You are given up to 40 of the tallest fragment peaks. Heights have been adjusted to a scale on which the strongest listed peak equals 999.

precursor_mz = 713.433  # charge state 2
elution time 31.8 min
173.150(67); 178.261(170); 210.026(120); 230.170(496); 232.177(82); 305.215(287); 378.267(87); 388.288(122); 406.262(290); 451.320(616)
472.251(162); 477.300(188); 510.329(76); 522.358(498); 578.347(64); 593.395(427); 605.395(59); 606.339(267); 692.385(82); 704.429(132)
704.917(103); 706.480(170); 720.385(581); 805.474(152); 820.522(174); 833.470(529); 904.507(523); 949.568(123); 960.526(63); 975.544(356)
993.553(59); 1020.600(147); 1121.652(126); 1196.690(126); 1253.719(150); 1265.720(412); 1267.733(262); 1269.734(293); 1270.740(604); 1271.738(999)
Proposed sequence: (tmtpro)-TAENLAAK(tmtpro)
Reliability: 0.99
Chemical formula: C50[13C]14H110N12[15N]4O19
Monoisotopic mass: 1424.8484 Da
Explained intensity: 57%
Bond coverage: 7 of 7
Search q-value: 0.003
Protein's organism: Mus musculus
Order taken from the database: none
What each peak is:
173.150(67) "?"; 178.261(170) "?"; 210.026(120) "?"; 230.170(496) "?"; 232.177(82) "?"; 305.215(287) "cleaved tag"; 378.267(87) "a1"; 388.288(122) "?"; 406.262(290) "b1"; 451.320(616) "y1"
472.251(162) "?"; 477.300(188) "b2"; 510.329(76) "?"; 522.358(498) "y2"; 578.347(64) "a3"; 593.395(427) "y3"; 605.395(59) "?"; 606.339(267) "b3"; 692.385(82) "a4"; 704.429(132) "p-H2O^2"
704.917(103) "p-NH3^2"; 706.480(170) "y4"; 720.385(581) "b4"; 805.474(152) "a5"; 820.522(174) "y5"; 833.470(529) "b5"; 904.507(523) "b6"; 949.568(123) "y6"; 960.526(63) "?"; 975.544(356) "b7"
993.553(59) "?"; 1020.600(147) "y7"; 1121.652(126) "?"; 1196.690(126) "?"; 1253.719(150) "?"; 1265.720(412) "?"; 1267.733(262) "?"; 1269.734(293) "?"; 1270.740(604) "?"; 1271.738(999) "?"

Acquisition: Taxonomy: Mus musculus. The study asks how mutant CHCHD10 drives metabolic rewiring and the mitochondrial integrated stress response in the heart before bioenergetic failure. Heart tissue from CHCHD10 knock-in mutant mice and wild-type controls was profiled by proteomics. The sample: material: heart. Proteolytic enzyme: trypsin. Instrument and fragmentation method: Orbitrap Fusion Lumos, HCD.